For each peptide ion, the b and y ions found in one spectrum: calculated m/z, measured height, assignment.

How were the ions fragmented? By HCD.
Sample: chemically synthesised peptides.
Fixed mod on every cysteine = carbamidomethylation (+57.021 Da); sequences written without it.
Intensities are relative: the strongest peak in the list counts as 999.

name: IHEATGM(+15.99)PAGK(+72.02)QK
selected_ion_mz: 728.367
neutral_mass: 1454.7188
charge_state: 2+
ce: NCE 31
mz_array: [147.113, 251.150, 275.171, 380.193, 451.230, 475.287, 503.255, 532.309, 609.299, 671.825, 700.399, 756.334, 847.434, 904.456, 924.424, 981.446, 1005.503, 1076.541, 1181.562, 1205.583]
intensity_array: [70, 999, 33, 456, 124, 40, 20, 119, 49, 317, 359, 106, 7, 96, 72, 5, 75, 101, 30, 147]
ion: ["y1", "b2", "y2", "b3", "b4", "y3", "y9 2+", "y4", "b6", "y12 2+", "y6", "b7", "y7", "y8", "b9", "b10", "y9", "y10", "b11", "y11"]

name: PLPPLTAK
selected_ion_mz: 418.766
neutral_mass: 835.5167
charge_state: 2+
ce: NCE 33
mz_array: [147.113, 211.144, 218.150, 265.171, 308.197, 313.697, 319.198, 432.282, 529.334, 626.387, 739.471]
intensity_array: [165, 218, 64, 56, 125, 298, 121, 43, 444, 999, 33]
ion: ["y1", "b2", "y2", "y5 2+", "b3", "y6 2+", "y3", "y4", "y5", "y6", "y7"]

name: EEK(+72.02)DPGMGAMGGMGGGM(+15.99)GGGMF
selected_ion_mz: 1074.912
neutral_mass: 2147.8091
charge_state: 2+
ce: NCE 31
mz_array: [166.086, 259.092, 297.127, 354.148, 411.170, 459.209, 468.191, 574.235, 615.227, 672.248, 682.270, 728.310, 729.269, 786.291, 859.350, 869.831, 916.372, 917.331, 974.353, 987.409, 1031.374, 1118.449, 1162.415, 1175.471, 1232.492, 1290.473, 1363.533, 1420.554, 1477.576, 1478.535, 1534.597, 1575.588, 1690.615, 1738.654, 1852.697]
intensity_array: [325, 163, 291, 59, 60, 657, 455, 539, 395, 349, 8, 246, 448, 554, 999, 18, 212, 386, 129, 941, 603, 431, 198, 96, 159, 140, 143, 20, 38, 32, 17, 329, 9, 30, 56]
ion: ["y1", "b2", "y2", "y3", "y4", "b3", "y5", "b4", "y6", "y7", "b13 2+", "b6", "y8", "y9", "b7", "b18 2+", "b8", "y10", "y11", "b9", "y12", "b10", "y13", "b11", "b12", "y15", "b13", "b14", "b15", "y17", "b16", "y18", "y19", "b18", "b20"]